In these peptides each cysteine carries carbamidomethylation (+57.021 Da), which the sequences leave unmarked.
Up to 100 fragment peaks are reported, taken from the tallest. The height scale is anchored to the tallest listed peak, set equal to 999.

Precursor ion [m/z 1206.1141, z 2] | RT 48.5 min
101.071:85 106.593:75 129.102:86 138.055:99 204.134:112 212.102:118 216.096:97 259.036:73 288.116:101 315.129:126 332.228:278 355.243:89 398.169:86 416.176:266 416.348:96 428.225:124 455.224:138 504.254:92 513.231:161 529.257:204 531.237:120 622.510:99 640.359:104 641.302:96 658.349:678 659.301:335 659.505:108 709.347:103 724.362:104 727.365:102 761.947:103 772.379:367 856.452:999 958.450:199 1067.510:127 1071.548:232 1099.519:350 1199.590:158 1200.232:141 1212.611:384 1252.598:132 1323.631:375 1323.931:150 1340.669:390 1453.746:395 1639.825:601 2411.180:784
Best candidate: SGVTGEQIWLQINEPTPNDKGK
Probability correct: 0.99
Mods: none
Formula: C105H167N29O36
Theoretical neutral mass: 2410.2129 Da
Precursor error: +0.3 ppm
Share of listed intensity explained: 70%
Bonds covered: 11 of 21
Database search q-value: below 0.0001
Protein: Myomesin-1 (Myom1, Q62234)
Protein positions: 1489-1510
Organism: Mus musculus
Neutral mass: 2410.214 Da
Residues the ladder does not order: S1-E6, N13-E14, P15-T16, P17-D19, G21-K22
Peak identities: [(101.071, "Q immonium"), (129.102, "y1-18"), (204.134, "y2"), (212.102, "int PN"), (288.116, "int TGE"), (315.129, "int GEQ"), (332.228, "y3"), (416.176, "int TGEQ"), (428.225, "int QIW"), (455.224, "int PNDK"), (513.231, "b6-18"), (531.237, "b6"), (658.349, "y6"), (659.301, "b7"), (772.379, "b8"), (856.452, "y8"), (958.450, "b9"), (1071.548, "b10"), (1099.519, "y10"), (1199.590, "b11"), (1212.611, "y11"), (1323.631, "y12-17"), (1340.669, "y12"), (1453.746, "y13"), (1639.825, "y14")]

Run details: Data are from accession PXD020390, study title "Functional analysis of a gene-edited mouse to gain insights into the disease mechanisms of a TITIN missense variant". Biological source: Mus musculus. Experimental condition: material: heart. Proteolysis: trypsin. MS used: Q Exactive.